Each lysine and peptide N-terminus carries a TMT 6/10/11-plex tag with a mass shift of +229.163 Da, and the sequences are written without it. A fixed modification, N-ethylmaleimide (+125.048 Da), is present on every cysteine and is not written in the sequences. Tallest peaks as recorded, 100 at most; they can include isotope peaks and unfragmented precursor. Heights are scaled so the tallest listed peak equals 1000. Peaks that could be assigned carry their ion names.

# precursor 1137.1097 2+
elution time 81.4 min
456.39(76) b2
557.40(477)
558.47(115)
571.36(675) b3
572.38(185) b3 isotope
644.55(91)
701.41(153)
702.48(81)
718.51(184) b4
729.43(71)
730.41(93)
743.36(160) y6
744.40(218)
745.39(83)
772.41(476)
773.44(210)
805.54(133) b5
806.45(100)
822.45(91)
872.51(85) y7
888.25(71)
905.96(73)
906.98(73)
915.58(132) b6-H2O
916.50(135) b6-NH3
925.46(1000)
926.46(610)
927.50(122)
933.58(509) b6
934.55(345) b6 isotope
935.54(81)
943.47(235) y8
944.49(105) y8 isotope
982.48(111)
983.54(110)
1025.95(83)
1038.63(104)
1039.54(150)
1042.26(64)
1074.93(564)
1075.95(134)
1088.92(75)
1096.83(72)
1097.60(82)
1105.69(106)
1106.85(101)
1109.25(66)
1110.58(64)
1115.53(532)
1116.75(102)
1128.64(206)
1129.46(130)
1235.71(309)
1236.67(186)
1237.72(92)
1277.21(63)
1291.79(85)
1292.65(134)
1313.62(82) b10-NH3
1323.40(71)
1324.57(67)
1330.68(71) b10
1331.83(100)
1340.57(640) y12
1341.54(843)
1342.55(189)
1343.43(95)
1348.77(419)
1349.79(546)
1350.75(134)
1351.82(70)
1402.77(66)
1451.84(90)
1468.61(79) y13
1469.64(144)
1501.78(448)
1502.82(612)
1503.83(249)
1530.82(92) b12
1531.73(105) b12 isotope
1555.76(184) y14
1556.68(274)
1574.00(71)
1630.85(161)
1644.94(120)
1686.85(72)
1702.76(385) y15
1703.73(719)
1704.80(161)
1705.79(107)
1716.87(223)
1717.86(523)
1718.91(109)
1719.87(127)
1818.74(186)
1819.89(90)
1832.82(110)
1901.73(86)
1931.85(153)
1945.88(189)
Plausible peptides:
- LLDFSQPNSVAELQETPR, probability 99%
Mass error: +6.4 ppm; Explained intensity: 23%; Bond coverage: 8 of 17

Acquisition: The specimen is from Mus musculus. Proteins were proteolysed with trypsin. Tandem mass spectra were obtained on LTQ Orbitrap Velos by means of CID fragmentation. Low-resolution MS/MS; allow 0.5 m/z on fragment masses.